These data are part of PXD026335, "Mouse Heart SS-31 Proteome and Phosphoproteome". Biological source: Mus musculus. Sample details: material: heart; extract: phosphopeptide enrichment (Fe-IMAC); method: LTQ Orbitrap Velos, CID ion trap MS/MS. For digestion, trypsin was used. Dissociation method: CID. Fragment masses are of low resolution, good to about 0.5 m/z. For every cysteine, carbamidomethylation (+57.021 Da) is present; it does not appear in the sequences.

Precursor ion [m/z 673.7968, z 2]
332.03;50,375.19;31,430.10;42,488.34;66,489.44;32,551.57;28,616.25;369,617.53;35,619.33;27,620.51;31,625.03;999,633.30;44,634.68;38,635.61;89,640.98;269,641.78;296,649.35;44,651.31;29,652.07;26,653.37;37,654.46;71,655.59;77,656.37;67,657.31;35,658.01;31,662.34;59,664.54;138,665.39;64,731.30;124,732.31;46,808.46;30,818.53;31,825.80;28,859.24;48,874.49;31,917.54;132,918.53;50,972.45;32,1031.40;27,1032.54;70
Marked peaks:
- 430.10: y3 +DS[Phospho]E
- 616.25: y5 +SV
- 731.30: y6 +D
- 859.24: y7 +Q
- 972.45: y8 +L
- 375.19: b3 +KVF
- 488.34: b4 +L
- 818.53: b7 +QDS
- 917.54: b8 +V
- 1032.54: b9 +D
- 332.03: y3-98
- 633.30: y6-98
- 874.49: y8-98
- 625.03: precursor-98^2
- 664.54: precursor-18^2
- 732.31: y6 isotope
- 918.53: b8 isotope
Best match: KVFLQDSVDS[Phospho]E [confident]
Formula: C55H88N13O24P
Calculated monoisotopic mass: 1345.5803 Da
Matched intensity: 61%
Cleavages seen: 7 of 10
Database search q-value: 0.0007
Protein: Interferon-gamma-inducible GTPase 10 (Gm12250, Q0GUM3)
Position in protein: 407-417
Taxon: Mus musculus
Measured neutral mass: 1345.579 Da